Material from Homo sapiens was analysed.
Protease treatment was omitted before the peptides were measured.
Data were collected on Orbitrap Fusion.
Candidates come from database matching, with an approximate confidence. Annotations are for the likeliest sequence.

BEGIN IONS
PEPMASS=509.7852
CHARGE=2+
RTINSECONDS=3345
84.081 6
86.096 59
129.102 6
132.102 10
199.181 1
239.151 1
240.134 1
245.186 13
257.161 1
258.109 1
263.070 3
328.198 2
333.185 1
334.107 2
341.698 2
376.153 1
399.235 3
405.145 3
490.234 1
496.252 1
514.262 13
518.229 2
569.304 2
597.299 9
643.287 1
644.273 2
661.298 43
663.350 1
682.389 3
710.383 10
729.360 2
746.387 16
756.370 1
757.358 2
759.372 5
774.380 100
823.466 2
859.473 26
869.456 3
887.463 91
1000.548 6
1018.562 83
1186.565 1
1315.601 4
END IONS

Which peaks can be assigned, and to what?
132.10 [y1 +L] | 245.19 [y2 +L] | 257.16 [b2 +KQ] | 328.20 [b3 +A] | 399.24 [b4 +A] | 514.26 [b5 +D] | 661.30 [b6 +M(ox)] | 774.38 [b7 +I] | 887.46 [b8 +L] | 239.15 [b2-18] | 240.13 [b2-17] | 496.25 [b5-18] | 597.30 [b6-64] | 643.29 [b6-18] | 644.27 [b6-17] | 710.38 [b7-64] | 756.37 [b7-18] | 757.36 [b7-17] | 823.47 [b8-64] | 869.46 [b8-18] | 746.39 [a7] | 859.47 [a8] | 1018.56 [precursor] | 258.11 [int AAD] | 263.07 [int DM(ox)] | 334.11 [int ADM(ox)] | 376.15 [int DM(ox)I] | 405.15 [int AADM(ox)] | 84.08 [Imm-K-17] | 86.10 [Imm-L/I]

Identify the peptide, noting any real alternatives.
* KQAADM(ox)ILL: 99%

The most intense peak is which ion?
m/z 774.380 corresponds to b7, i.e. the first 7 residues (KQAADMI), charge 1+.